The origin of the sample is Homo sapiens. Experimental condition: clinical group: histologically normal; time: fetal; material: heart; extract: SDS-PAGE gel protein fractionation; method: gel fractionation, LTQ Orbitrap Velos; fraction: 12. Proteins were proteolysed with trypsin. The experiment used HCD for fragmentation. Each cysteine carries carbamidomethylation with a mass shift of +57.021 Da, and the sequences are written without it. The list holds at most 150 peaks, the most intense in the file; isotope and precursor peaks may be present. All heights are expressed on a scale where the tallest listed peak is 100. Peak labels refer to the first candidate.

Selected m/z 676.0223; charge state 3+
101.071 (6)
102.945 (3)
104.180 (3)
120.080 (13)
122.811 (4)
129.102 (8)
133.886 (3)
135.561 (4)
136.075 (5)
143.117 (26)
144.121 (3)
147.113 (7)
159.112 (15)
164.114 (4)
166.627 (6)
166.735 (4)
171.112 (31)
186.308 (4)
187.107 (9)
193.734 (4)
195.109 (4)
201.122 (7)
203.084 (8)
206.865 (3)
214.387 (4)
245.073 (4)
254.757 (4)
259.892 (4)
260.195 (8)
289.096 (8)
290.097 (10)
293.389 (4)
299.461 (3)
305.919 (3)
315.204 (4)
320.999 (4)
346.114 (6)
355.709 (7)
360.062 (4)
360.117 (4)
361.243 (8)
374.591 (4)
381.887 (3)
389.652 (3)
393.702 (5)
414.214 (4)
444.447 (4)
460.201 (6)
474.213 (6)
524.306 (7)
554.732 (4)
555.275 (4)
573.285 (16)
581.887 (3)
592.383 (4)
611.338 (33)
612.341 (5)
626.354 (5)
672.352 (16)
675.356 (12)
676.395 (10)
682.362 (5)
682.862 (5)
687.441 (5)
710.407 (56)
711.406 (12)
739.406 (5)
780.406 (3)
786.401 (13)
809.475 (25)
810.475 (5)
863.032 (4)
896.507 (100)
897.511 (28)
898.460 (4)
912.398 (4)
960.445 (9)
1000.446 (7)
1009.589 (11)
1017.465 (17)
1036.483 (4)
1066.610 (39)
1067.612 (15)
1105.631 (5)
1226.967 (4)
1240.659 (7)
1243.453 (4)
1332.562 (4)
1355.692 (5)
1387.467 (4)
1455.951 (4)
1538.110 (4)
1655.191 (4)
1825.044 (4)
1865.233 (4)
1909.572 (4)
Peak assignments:
* 147.113 = y1
* 260.195 = y2
* 361.243 = y3
* 524.306 = y4
* 611.338 = y5
* 710.407 = y6
* 355.709 = y6++
* 809.475 = y7
* 896.507 = y8
* 1009.589 = y9
* 1066.610 = y10
* 960.445 = b9
* 1017.465 = b10
* 129.102 = y1-H2O
* 898.460 = y17-NH3++
* 1000.446 = b10-NH3
* 143.117 = internal GI-CO
* 159.112 = internal SV-CO
* 171.112 = internal GI
* 187.107 = internal SV
* 201.122 = internal IS
* 290.097 = internal SSD
* 136.075 = imm(Y)
* 144.121 = internal GI-CO M+1
* 612.341 = y5 M+1
* 711.406 = y6 M+1
* 810.475 = y7 M+1
* 897.511 = y8 M+1
* 1067.612 = y10 M+1
Suggested sequence: (+43.01)-VASSDLVNMGISVVSYTLK, probability 99%
Mods: carbamylation on the N-terminus
Molecular formula: C88H148N22O30S
Calculated mass: 2025.0452 Da
Order taken from the database: V1-M9